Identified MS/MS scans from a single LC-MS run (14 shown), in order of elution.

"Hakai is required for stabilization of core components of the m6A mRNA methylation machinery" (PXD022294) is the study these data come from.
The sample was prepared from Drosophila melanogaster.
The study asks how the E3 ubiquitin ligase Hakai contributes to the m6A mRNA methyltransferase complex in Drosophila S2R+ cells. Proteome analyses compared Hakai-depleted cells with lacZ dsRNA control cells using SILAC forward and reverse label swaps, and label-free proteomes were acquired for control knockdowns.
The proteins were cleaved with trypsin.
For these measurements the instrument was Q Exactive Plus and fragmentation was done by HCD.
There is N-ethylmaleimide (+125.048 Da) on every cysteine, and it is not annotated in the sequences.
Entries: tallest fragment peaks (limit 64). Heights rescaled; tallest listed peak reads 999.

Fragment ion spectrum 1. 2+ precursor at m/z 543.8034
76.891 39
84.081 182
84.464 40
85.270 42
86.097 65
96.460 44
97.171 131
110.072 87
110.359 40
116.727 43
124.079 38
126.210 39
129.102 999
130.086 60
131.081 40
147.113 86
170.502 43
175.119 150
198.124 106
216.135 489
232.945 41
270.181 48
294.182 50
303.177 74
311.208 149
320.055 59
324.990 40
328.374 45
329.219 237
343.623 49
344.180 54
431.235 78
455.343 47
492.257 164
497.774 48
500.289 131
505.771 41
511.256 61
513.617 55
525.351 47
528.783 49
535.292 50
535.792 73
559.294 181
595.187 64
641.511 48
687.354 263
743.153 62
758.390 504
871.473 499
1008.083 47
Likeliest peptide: SKLAQQQQR (confidence 0.99)
Precursor error: -1.8 ppm
Organism: Drosophila melanogaster
Identified fragments: {"immonium K-NH3": 84.081, "immonium L/I": 86.097, "y1": 175.119, "b2-H2O": 198.124, "b2": 216.135, "y2": 303.177, "b3-H2O": 311.208, "b3": 329.219, "y5^2": 344.180, "y3": 431.235, "y8^2": 500.289, "precursor-NH3^2": 535.292, "y4": 559.294, "y5": 687.354, "y6": 758.390, "y7": 871.473}

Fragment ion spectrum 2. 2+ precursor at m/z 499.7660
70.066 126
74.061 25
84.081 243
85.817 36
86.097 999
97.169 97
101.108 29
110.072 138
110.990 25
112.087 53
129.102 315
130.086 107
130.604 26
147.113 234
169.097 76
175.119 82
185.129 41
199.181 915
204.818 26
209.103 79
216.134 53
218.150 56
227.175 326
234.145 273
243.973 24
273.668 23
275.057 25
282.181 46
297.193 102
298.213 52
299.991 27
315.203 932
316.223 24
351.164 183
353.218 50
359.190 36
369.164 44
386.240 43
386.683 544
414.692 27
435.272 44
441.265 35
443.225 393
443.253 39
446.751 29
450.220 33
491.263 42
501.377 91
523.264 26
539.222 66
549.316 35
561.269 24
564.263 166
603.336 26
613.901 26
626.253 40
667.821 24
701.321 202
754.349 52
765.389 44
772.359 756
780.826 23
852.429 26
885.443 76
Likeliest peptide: IIAHNSESK (confidence 0.99)
Precursor error: -1.8 ppm
Organism: Drosophila melanogaster
Identified fragments: {"immonium K-NH3": 84.081, "immonium L/I": 86.097, "immonium K": 101.108, "immonium H": 110.072, "y1-H2O": 129.102, "y1-NH3": 130.086, "y1": 147.113, "int. IA": 185.129, "a2": 199.181, "int. AH": 209.103, "y2-H2O": 216.134, "b2": 227.175, "y2": 234.145, "b3": 298.213, "y6^2": 351.164, "y7^2": 386.683, "b4": 435.272, "y8^2": 443.225, "y4": 450.220, "b5": 549.316, "y5": 564.263, "y6": 701.321, "y7-H2O": 754.349, "b7": 765.389, "y7": 772.359, "b8": 852.429, "y8": 885.443}

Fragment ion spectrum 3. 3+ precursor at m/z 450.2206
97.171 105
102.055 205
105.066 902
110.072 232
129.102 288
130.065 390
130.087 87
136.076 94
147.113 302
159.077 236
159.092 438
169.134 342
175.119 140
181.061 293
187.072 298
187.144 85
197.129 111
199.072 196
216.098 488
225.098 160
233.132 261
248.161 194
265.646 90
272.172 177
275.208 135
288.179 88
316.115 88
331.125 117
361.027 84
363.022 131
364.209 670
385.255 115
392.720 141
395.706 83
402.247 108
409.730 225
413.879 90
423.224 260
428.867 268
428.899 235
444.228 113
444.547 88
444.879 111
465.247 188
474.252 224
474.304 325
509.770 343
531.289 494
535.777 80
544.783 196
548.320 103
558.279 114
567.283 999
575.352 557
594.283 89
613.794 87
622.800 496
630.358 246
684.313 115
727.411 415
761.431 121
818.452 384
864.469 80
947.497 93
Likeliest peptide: SQDAEGWTAQKK (confidence 0.99)
Precursor error: -1.4 ppm
Organism: Drosophila melanogaster
Identified fragments: {"immonium E": 102.055, "y1-H2O": 129.102, "y1-NH3": 130.087, "y1": 147.113, "int. DA-CO": 159.077, "immonium W": 159.092, "int. DA": 187.072, "b2-NH3": 199.072, "b2": 216.098, "y2": 275.208, "y5^2": 288.179, "int. DAE": 316.115, "b3": 331.125, "y3-H2O": 385.255, "y7^2": 409.730, "precursor-NH3^3": 444.547, "precursor-NH3^3 M+1": 444.879, "y8-H2O^2": 465.247, "y8^2": 474.252, "y4": 474.304, "y9^2": 509.770, "y10-H2O^2": 558.279, "y10^2": 567.283, "y5": 575.352, "y11-NH3^2": 622.800, "y6": 761.431, "y7": 818.452, "y8": 947.497}

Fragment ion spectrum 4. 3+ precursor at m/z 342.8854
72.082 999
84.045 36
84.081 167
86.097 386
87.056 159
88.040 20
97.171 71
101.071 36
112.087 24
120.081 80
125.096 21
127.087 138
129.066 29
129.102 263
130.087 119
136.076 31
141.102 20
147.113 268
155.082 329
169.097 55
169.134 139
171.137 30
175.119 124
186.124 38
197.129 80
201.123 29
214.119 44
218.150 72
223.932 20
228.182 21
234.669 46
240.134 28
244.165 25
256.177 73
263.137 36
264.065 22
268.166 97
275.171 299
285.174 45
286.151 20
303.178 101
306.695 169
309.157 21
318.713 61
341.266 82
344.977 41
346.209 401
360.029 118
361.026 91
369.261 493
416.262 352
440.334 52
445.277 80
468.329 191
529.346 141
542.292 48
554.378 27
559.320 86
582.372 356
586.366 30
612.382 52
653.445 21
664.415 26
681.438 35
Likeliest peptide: RVIVNVAGAK (confidence 0.99)
Precursor error: -0.2 ppm
Organism: Drosophila melanogaster
Identified fragments: {"immonium V": 72.082, "immonium K-NH3": 84.081, "immonium L/I": 86.097, "immonium N": 87.056, "int. AG-CO": 101.071, "immonium R-NH3": 112.087, "b2-NH3^2": 120.081, "int. AG": 129.066, "y1-H2O": 129.102, "y1-NH3": 130.087, "y1": 147.113, "int. VN-CO": 186.124, "y2-NH3": 201.123, "int. VN": 214.119, "y2": 218.150, "a2": 228.182, "b4^2": 234.669, "b2": 256.177, "y3": 275.171, "a3": 341.266, "y4": 346.209, "b3": 369.261, "a4": 440.334, "y5": 445.277, "b4": 468.329, "y6-NH3": 542.292, "a5": 554.378, "y6": 559.320, "b5": 582.372, "a6": 653.445, "b6-NH3": 664.415, "b6": 681.438}

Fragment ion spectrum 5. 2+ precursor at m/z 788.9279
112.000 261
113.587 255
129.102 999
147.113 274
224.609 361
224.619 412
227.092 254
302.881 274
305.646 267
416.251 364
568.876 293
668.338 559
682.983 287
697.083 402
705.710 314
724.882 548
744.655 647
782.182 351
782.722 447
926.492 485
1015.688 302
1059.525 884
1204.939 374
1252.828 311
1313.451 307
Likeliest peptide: KIYLYQHNTPTAK (confidence 0.90)
Precursor error: +0.2 ppm
Identified fragments: {"y1-H2O": 129.102, "y1": 147.113, "y4": 416.251, "y11^2": 668.338, "y12^2": 724.882, "y9": 1059.525}

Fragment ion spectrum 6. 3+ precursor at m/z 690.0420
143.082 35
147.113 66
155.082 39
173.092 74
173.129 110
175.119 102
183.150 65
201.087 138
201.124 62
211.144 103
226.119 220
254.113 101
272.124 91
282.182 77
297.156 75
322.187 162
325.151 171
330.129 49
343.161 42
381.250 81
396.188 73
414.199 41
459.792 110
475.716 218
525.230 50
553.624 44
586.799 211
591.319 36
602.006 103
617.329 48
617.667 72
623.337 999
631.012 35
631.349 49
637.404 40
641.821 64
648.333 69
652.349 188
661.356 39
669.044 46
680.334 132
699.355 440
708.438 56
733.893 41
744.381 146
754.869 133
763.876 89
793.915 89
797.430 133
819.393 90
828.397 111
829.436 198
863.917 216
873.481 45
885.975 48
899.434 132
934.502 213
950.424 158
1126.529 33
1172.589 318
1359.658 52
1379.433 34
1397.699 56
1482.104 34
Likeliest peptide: LSPLAVKPSPKPTSM(+15.99)DQQK (confidence 0.90)
Precursor error: +0.4 ppm
Identified fragments: {"y1": 147.113, "a2": 173.129, "b2": 201.124, "int. PLA": 282.182, "int. PLAV": 381.250, "y8^2": 475.716, "y17^3": 623.337, "y12-CH4SO^2": 648.333, "y18^3": 652.349, "y12^2": 680.334, "y13^2": 744.381, "y14^2": 793.915, "y15-CH4SO^2": 797.430, "y15^2": 829.436, "y16^2": 885.975, "y17^2": 934.502, "y8": 950.424, "y12": 1359.658}
Further peaks fit a co-eluting peptide: EAAAAEEPQPSDEGDVVAKR [z=3] - y1 175.119, b2 201.087, b3 272.124, b4 343.161, b5 414.199, y8 873.481, y11 1172.589, y13 1397.699

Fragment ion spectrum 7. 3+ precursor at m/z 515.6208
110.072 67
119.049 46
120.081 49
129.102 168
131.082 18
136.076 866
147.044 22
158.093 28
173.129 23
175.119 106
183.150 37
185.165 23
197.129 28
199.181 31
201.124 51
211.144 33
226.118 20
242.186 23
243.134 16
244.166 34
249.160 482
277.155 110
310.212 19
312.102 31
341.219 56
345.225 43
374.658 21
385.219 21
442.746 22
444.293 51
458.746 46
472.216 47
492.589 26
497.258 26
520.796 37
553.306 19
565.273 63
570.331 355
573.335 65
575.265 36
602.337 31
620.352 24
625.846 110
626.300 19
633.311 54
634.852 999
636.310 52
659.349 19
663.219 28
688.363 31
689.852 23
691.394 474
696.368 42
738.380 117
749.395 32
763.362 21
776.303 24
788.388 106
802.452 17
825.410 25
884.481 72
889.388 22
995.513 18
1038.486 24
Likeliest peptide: YLEVRPVDEVAVR (confidence 0.99)
Precursor error: +3.1 ppm
Identified fragments: {"immonium Y": 136.076, "y1-NH3": 158.093, "y1": 175.119, "int. PV": 197.129, "int. LE": 243.134, "a2": 249.160, "b2": 277.155, "y3": 345.225, "int. EVR": 385.219, "y8^2": 442.746, "y4": 444.293, "y9^2": 520.796, "y10^2": 570.331, "y5": 573.335, "y11-H2O^2": 625.846, "y11^2": 634.852, "y6": 688.363, "y12^2": 691.394, "y8": 884.481}
Further peaks fit a co-eluting peptide: SAQNALPLVQQFHEAHNR [z=4] - b5 472.216, y4 497.258, y5 626.300, y6 763.362, y8 1038.486

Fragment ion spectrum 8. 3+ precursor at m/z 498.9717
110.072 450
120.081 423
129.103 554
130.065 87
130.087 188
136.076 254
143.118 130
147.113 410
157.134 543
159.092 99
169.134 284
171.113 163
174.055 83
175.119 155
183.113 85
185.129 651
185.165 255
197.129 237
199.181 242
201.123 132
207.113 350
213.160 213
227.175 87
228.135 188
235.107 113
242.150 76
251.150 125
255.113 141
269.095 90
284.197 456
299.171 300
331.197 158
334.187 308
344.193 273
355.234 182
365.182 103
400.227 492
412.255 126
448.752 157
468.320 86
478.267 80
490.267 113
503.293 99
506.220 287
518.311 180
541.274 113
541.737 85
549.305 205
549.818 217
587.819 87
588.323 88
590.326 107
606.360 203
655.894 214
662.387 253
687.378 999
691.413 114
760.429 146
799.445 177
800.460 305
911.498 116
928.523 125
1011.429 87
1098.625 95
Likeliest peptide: LAVIAVQLPSGGNKK (confidence 0.99)
Precursor error: +0.2 ppm
Identified fragments: {"y1-H2O": 129.103, "y1-NH3": 130.087, "y1": 147.113, "a2": 157.134, "b2": 185.129, "b3": 284.197, "int. AVQ": 299.171, "y7^2": 344.193, "int. AVIA": 355.234, "int. IAVQ": 412.255, "b5": 468.320, "y5": 503.293, "int. PSGGNK": 541.274, "y11^2": 549.818, "y6": 590.326, "y12^2": 606.360, "y13^2": 655.894, "y7": 687.378, "y14^2": 691.413, "y8": 800.460, "y9-NH3": 911.498, "y9": 928.523, "y11": 1098.625}

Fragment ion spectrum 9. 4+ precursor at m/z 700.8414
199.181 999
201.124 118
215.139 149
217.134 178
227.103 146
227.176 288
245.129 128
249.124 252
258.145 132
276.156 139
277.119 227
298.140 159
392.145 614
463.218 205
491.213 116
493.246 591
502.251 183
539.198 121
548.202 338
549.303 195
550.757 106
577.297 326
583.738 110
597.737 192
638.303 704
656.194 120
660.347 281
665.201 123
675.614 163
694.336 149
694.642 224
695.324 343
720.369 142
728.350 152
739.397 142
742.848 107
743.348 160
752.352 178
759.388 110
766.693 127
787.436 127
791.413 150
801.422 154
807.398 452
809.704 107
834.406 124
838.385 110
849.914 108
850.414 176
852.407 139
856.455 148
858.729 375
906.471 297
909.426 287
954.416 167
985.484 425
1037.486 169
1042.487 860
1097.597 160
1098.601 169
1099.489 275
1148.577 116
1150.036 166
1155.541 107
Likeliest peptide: LIFEDVPIQKESDGEDPEEKPEEK (confidence 0.90)
Precursor error: +1.0 ppm
Organism: Drosophila melanogaster
Identified fragments: {"a2": 199.181, "b2": 227.176, "y2-H2O": 258.145, "y2": 276.156, "int. FED": 392.145, "int. FEDV": 491.213, "y8^2": 493.246, "y4": 502.251, "y9^2": 550.757, "y18^3": 695.324, "y19^3": 728.350, "y6": 759.388, "y20^3": 766.693, "y21^3": 809.704, "y22^3": 858.729, "y8": 985.484, "y18^2": 1042.487}

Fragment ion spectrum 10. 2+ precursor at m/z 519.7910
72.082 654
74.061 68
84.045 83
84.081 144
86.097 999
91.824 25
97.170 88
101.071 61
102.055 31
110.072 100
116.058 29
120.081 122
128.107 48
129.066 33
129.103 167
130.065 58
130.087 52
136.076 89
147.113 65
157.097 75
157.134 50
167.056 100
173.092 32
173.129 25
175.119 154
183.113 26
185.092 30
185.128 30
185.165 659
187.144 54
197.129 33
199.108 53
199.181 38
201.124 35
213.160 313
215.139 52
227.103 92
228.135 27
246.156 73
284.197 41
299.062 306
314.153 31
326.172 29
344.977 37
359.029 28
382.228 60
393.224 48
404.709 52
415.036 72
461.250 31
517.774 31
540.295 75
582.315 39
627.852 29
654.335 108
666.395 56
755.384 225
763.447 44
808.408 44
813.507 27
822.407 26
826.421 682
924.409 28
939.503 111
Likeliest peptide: VLATNFFAR (confidence 0.99)
Precursor error: +1.6 ppm
Identified fragments: {"immonium V": 72.082, "immonium T": 74.061, "immonium L/I": 86.097, "immonium F": 120.081, "int. LA-CO": 157.134, "int. AT": 173.092, "y1": 175.119, "int. LA": 185.128, "a2": 185.165, "b2": 213.160, "y2": 246.156, "b3": 284.197, "y3": 393.224, "y7-H2O^2": 404.709, "y8-H2O^2": 461.250, "y4": 540.295, "y5": 654.335, "y6": 755.384, "y7-H2O": 808.408, "y7": 826.421, "y8": 939.503}

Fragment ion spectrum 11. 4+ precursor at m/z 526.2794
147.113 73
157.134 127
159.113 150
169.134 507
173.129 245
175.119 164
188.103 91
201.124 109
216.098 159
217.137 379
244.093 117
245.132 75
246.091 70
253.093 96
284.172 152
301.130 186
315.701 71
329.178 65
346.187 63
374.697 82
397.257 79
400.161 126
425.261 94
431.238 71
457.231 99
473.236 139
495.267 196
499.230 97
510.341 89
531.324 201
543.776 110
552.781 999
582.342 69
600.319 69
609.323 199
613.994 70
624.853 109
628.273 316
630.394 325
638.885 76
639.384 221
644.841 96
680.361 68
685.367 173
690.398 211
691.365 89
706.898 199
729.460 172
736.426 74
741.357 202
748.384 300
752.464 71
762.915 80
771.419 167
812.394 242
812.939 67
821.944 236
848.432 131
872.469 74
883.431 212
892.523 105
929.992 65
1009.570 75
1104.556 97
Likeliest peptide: LMNTTEFQKEQIELLHK (confidence 0.99)
Precursor error: +0.3 ppm
Identified fragments: {"y1": 147.113, "a2": 217.137, "b2": 245.132, "y2": 284.172, "y3": 397.257, "y4": 510.341, "y10-NH3^2": 624.853, "y5": 639.384, "y11^2": 706.898, "y6": 752.464, "y12-NH3^2": 762.915, "y12^2": 771.419, "y13-H2O^2": 812.939, "y13^2": 821.944, "y14^2": 872.469, "y8": 1009.570}

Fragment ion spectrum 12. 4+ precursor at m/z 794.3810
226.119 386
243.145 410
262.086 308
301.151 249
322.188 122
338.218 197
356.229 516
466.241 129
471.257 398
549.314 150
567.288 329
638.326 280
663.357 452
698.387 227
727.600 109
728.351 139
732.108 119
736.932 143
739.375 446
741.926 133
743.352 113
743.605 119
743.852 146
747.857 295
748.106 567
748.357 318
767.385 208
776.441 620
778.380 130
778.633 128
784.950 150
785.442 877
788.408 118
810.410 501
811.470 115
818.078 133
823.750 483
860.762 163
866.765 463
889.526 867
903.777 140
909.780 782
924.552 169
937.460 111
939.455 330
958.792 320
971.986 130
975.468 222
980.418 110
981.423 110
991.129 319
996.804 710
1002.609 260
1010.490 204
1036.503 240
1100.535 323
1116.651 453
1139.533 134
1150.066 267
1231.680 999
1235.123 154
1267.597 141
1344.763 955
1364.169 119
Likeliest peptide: SVNM(+15.99)EEGLVQEYDRLKQEAEATATQYR (confidence 0.99)
Precursor error: +0.4 ppm
Organism: Drosophila melanogaster
Identified fragments: {"b3": 301.151, "y3": 466.241, "y4": 567.288, "y5": 638.326, "y6": 739.375, "y25^4": 747.857, "y25^4 M+1": 748.106, "y25^4 M+2": 748.357, "precursor-CH4SO^4": 778.380, "precursor-CH4SO^4 M+1": 778.633, "y7": 810.410, "y21^3": 823.750, "y22^3": 866.765, "y23^3": 909.780, "y8": 939.455, "y24^3": 958.792, "y16^2": 971.986, "y25^3": 996.804, "y9": 1010.490, "y17^2": 1036.503, "y18^2": 1100.535, "y10": 1139.533, "y19^2": 1150.066, "y21^2": 1235.123, "y11": 1267.597, "y23^2": 1364.169}
Further peaks fit a co-eluting peptide: NKLDNLLINNLFR [z=2] - b2 243.145, y2 322.188, b3 356.229, b4 471.257, y4 549.314, y5 663.357, b6 698.387, y6 776.441, b7 811.470, y7 889.526, b8 924.552, y8 1002.609, y9 1116.651, y10 1231.680, y11 1344.763

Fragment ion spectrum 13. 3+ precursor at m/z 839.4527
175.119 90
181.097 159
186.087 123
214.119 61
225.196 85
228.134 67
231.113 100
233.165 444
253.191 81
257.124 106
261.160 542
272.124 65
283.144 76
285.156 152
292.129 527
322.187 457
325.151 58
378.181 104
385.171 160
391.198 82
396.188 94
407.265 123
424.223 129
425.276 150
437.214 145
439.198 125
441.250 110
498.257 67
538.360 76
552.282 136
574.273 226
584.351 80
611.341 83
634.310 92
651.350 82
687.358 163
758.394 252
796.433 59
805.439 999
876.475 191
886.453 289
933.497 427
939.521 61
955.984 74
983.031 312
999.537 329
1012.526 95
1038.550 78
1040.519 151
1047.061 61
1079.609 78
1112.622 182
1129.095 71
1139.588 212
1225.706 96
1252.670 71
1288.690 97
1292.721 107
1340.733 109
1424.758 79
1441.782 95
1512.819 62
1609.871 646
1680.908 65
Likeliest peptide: LFYQVNAAPATDLLLQALHDFR (confidence 0.90)
Precursor error: +5.5 ppm
Organism: Drosophila melanogaster
Identified fragments: {"y1": 175.119, "int. NA": 186.087, "int. VN": 214.119, "int. QV": 228.134, "a2": 233.165, "int. NAA": 257.124, "b2": 261.160, "int. VNA": 285.156, "int. YQ": 292.129, "y2": 322.187, "int. PATD": 385.171, "int. YQV": 391.198, "b3": 424.223, "y3": 437.214, "int. FYQ": 439.198, "int. PATDL": 498.257, "b4": 552.282, "y4": 574.273, "int. PATDLL": 611.341, "b5": 651.350, "y5": 687.358, "y6": 758.394, "y14-H2O^2": 796.433, "y14^2": 805.439, "y16^2": 876.475, "y7": 886.453, "y17^2": 933.497, "y18^2": 983.031, "y8": 999.537, "y19-NH3^2": 1038.550, "y19^2": 1047.061, "y9": 1112.622, "y10": 1225.706, "y11": 1340.733, "y12-NH3": 1424.758, "y12": 1441.782, "y13": 1512.819, "y14": 1609.871, "y15": 1680.908}

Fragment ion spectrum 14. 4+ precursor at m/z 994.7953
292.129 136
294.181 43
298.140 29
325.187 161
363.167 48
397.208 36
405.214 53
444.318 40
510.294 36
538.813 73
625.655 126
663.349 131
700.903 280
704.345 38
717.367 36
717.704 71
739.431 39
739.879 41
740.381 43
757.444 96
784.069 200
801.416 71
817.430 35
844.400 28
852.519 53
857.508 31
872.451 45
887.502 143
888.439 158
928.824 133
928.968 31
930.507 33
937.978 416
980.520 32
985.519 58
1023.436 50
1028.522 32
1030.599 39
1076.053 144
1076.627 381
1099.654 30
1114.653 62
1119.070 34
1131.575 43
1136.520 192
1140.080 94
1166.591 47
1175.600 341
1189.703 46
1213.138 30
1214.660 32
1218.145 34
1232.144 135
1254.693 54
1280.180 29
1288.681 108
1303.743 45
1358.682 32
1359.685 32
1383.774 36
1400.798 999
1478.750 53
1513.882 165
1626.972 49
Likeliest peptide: NPISTHEDEIKLTPAEVLYQAILPNLPQYMIALLK (confidence 0.90)
Precursor error: +2.3 ppm
Organism: Drosophila melanogaster
Identified fragments: {"int. YQ": 292.129, "int. PAE": 298.140, "b3": 325.187, "int. YQA": 363.167, "int. PAEV": 397.208, "int. LYQ": 405.214, "y4": 444.318, "int. PAEVL": 510.294, "y9^2": 538.813, "b17^3": 625.655, "b18^3": 663.349, "y12^2": 700.903, "int. PQYMIA": 704.345, "b19^3": 717.704, "b13^2": 739.879, "b13^2 M+1": 740.381, "y13^2": 757.444, "b21^3": 784.069, "b16^2": 888.439, "b17-H2O^2": 928.968, "b17^2": 937.978, "b18-H2O^2": 985.519, "b9": 1023.436, "b19^2": 1076.053, "y9": 1076.627, "b20-NH3^2": 1131.575, "b10": 1136.520, "b20^2": 1140.080, "b21-H2O^2": 1166.591, "b21^2": 1175.600, "y10": 1189.703, "b22^2": 1232.144, "b23-NH3^2": 1280.180, "b23^2": 1288.681, "y11": 1303.743, "b12-H2O": 1359.685, "y12-NH3": 1383.774, "y12": 1400.798, "b13": 1478.750, "y13": 1513.882, "y14": 1626.972}